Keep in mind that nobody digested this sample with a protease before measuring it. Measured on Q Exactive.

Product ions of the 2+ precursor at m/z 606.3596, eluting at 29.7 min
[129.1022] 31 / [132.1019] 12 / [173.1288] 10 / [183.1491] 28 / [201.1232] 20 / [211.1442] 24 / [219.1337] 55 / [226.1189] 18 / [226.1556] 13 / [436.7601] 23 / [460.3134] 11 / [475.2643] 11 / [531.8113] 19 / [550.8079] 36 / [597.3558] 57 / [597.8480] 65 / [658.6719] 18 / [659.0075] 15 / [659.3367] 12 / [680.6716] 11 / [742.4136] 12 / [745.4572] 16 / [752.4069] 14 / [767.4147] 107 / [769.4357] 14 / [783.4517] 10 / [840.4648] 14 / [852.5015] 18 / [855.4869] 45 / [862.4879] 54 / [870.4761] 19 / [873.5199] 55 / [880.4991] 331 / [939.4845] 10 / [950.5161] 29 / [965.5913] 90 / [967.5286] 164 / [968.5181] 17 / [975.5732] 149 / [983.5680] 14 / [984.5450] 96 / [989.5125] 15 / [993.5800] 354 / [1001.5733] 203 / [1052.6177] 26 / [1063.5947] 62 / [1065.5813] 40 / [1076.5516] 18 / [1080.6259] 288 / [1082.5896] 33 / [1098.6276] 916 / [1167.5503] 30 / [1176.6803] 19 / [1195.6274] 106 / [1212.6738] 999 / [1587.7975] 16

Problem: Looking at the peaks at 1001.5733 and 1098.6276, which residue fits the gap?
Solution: Spacing 97.0543 -> proline (P), residue mass 97.0528.

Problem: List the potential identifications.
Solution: LPQQREKLSL [0.99]

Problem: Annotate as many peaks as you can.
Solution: 132.1019 y1 +L, 219.1337 y2 +S, 460.3134 y4 +KL, 745.4572 y6 +RE, 873.5199 y7 +Q, 1001.5733 y8 +Q, 1098.6276 y9 +P, 211.1442 b2 +LP, 752.4069 b6, 880.4991 b7 +K, 993.5800 b8 +L, 1080.6259 b9 +S, 201.1232 y2-H2O, 983.5680 y8-H2O, 984.5450 y8-NH3, 862.4879 b7-H2O, 975.5732 b8-H2O, 1063.5947 b9-NH3, 531.8113 b9-H2O++, 183.1491 a2, 852.5015 a7, 965.5913 a8, 1052.6177 a9, 597.3558 p-H2O++, 597.8480 p-NH3++, 226.1189 internal-PQ, 767.4147 internal-PQQREK

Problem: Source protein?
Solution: G1/S-specific cyclin-D2 (CCND2, P30279), residues 167 to 176.

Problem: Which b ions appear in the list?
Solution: b2, b6, b7, b8 and b9.

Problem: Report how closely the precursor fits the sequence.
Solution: Theoretical m/z = 606.3590, thus error = +1.1 ppm.